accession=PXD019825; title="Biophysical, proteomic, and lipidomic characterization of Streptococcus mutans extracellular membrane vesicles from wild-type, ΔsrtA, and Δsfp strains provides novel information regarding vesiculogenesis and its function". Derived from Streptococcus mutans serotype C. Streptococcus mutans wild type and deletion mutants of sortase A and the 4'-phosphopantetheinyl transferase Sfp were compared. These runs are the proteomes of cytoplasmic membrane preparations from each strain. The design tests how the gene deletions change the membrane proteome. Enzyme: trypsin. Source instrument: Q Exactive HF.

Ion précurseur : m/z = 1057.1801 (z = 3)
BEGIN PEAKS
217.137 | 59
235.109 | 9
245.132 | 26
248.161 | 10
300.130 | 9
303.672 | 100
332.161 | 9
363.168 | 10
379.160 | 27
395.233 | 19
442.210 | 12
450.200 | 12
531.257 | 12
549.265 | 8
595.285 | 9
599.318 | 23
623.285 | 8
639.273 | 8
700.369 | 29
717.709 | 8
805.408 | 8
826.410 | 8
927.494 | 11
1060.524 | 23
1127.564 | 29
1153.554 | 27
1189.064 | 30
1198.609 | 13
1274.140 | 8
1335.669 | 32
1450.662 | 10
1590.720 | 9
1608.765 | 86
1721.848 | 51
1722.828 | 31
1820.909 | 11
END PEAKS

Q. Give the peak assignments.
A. 248.161 y2 +TK, 395.233 y3 +F, 599.318 y5 +GF, 700.369 y6 +T, 927.494 y8 +NI, 1127.564 y10 +AE, 1198.609 y11 +A, 1335.669 y12 +H, 1608.765 y15 +GTD, 1721.848 y16 +I, 1820.909 y17 +V, 1060.524 y21++, 1153.554 y23++ +GE, 1189.064 y24++ +A, 245.132 b2 +MI, 332.161 b3 +S, 623.285 b5 +QY, 442.210 b4-H2O, 217.137 a2, 235.109 YA internal, 300.130 NGGA internal, 363.168 QYA internal, 379.160 SQY internal, 450.200 SQYA internal

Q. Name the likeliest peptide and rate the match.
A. MISQYAVAGENGGAVIGTDHAAENITGFFTK (99%)